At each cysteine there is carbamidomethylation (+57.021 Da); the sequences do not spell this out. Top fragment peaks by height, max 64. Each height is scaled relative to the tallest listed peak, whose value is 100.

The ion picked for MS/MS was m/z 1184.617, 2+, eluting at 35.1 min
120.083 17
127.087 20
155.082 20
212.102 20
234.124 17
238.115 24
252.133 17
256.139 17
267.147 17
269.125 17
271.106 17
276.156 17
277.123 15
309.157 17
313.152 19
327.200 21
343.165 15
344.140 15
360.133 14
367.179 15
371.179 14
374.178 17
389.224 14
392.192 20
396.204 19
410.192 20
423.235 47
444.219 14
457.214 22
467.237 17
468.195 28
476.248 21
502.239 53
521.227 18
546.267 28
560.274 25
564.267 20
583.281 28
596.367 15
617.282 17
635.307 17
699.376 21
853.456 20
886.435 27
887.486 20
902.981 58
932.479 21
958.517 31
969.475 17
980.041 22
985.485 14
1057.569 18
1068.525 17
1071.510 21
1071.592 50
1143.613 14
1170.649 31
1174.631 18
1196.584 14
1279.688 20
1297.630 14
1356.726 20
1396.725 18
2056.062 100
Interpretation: GPTGPPGPPGPTGQVLASTYLFTR (0.90)
Theoretical neutral mass: 2367.2223 Da
Backbone bonds with an ion: 8 of 23
Source protein: Collagen IV NC1 domain-containing protein (TcWFU_000407, A0ABR4QF22)
Location: 3298-3321
Measured neutral mass: 2367.219 Da
Residues whose order the peaks leave open: G1-P2, T3-G4, P5-G7, P8-Q14, A17-T19, Y20-L21, F22-R24
Labelled peaks: 2056.062 = y20, 902.981 = y17^2, 1071.592 = y9, 423.235 = y3, 958.517 = y8, 1170.649 = y10, 546.267 = b7-18, 238.115 = b3-18, 699.376 = y5, 127.087 = a2, 564.267 = b7, 155.082 = b2, 392.192 = b5-18, 313.152 = b4, 252.133 = int. GPP, 120.083 = immonium F, 309.157 = int. GPPG, 1297.630 = b15

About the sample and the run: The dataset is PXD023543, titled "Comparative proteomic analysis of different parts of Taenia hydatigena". Sample origin: Taenia hydatigena. The study compares the proteomes of two parts of the larval cyst (Cysticercus tenuicollis) of the canine tapeworm Taenia hydatigena: the scolex (CS) and the cyst without the scolex (CWS). The cysts were collected from the mesentery of slaughtered sheep and profiled by label-free LC-MS/MS, with selected proteins validated by Western blotting. The proteins had been digested by trypsin. Data were collected on TripleTOF 5600.